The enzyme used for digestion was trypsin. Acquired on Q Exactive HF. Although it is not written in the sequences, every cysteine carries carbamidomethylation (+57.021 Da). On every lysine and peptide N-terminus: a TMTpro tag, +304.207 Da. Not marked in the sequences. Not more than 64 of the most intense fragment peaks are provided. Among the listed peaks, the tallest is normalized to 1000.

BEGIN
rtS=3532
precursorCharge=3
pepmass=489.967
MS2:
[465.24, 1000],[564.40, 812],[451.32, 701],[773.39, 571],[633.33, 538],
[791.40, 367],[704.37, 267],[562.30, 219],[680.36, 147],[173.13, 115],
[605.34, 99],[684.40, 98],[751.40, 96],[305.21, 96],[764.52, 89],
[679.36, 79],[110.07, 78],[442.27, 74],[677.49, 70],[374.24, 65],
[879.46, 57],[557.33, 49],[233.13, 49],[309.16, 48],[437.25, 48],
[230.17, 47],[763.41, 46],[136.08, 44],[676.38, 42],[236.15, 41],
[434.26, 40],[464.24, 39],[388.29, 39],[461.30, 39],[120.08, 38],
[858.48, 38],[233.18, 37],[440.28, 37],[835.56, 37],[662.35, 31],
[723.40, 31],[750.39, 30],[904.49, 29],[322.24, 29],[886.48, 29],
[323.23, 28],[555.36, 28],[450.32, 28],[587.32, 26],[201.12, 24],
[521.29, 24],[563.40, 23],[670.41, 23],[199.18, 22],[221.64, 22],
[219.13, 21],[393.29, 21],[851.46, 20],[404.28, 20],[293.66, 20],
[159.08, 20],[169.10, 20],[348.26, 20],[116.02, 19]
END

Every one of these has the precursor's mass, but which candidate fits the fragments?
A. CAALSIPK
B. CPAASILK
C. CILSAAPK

CPAASILK, listed as B. The b and y ion matches total 2 for A, 11 for B and 2 for C.

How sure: near certain, 99%
Peak labels: y1 = 451.32; y2 = 564.40; y3 = 677.49; y4 = 764.52; y5 = 835.56; b1 = 465.24; b2 = 562.30; b3 = 633.33; b4 = 704.37; b5 = 791.40; b6 = 904.49; b5-H2O = 773.39; b6-H2O = 886.48; a1 = 437.25; a3 = 605.34; a4 = 676.38; a5 = 763.41; internal AS = 159.08; internal PA = 169.10; internal SI-CO = 173.13; internal SI = 201.12; whole tag = 305.21